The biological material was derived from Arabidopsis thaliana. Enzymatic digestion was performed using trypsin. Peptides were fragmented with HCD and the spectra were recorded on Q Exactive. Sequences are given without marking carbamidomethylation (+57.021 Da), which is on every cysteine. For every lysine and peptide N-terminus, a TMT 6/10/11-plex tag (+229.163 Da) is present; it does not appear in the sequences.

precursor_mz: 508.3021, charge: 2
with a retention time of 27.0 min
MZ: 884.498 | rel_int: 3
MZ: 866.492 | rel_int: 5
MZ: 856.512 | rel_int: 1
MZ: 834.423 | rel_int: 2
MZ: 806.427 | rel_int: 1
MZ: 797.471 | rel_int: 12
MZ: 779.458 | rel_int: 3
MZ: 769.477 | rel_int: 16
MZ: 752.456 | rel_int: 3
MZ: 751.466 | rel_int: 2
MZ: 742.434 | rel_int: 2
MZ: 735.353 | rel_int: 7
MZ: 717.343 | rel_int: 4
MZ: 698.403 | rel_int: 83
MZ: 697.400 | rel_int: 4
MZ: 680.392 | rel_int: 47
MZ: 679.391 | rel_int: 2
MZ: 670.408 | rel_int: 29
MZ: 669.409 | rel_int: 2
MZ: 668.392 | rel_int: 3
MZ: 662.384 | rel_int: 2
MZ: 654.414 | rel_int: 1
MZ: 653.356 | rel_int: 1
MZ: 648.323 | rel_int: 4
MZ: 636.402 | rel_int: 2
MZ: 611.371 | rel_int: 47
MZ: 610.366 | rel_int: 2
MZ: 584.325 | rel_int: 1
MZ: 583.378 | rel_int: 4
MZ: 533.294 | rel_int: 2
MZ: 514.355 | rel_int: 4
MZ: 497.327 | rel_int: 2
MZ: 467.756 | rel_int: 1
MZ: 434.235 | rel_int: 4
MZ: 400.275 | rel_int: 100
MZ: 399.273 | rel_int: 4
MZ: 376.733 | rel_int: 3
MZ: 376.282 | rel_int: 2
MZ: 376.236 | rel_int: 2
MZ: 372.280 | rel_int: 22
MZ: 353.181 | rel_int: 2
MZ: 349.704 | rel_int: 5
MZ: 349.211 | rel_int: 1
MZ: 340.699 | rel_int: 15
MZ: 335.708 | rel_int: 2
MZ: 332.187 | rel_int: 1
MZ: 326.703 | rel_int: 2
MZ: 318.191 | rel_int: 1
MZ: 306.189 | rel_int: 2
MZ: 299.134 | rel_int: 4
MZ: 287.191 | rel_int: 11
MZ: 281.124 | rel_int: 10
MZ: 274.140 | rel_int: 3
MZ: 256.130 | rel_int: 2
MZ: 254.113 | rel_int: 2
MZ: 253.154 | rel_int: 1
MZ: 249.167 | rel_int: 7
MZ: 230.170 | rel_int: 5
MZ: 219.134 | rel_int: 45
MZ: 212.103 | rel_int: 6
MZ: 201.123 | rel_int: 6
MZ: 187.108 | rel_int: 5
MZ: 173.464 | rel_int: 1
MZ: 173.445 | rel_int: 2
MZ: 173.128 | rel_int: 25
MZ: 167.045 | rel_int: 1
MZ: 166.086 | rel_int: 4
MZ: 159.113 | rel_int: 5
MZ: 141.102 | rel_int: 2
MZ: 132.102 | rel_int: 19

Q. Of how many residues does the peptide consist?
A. Residue count: 8.

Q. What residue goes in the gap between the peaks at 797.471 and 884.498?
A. Taking the difference yields 87.027, in agreement with serine (S), residue mass 87.032.

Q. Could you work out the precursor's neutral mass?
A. Applying (m/z − 1.00728) × 2 yields 1014.590 Da.

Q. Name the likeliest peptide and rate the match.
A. GIPNSVSI, confident, 99%

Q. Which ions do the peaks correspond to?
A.
132.102	y1+
159.113	internal-SV-CO
187.108	internal-SV
201.123	y2-H2O+
212.103	internal-PN
219.134	y2+
230.170	whole tag
256.130	internal-SVS-H2O
274.140	internal-SVS
281.124	internal-PNS-H2O
287.191	b1+
299.134	internal-PNS
372.280	a2+
400.275	b2+
497.327	b3+
583.378	a4+
611.371	b4+
670.408	a5+
680.392	b5-H2O+
698.403	b5+
769.477	a6+
779.458	b6-H2O+
797.471	b6+
856.512	a7+
866.492	b7-H2O+
884.498	b7+

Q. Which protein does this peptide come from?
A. Linoleate 9S-lipoxygenase 5 (LOX5, Q9LUW0), residues 879 to 886 (shared; other genes: 7).

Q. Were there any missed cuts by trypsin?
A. No, none.

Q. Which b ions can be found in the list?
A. b1, b2, b3, b4, b5, b6 and b7.

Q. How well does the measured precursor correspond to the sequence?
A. The calculated value is m/z 508.3029, and the resulting error is -1.6 ppm.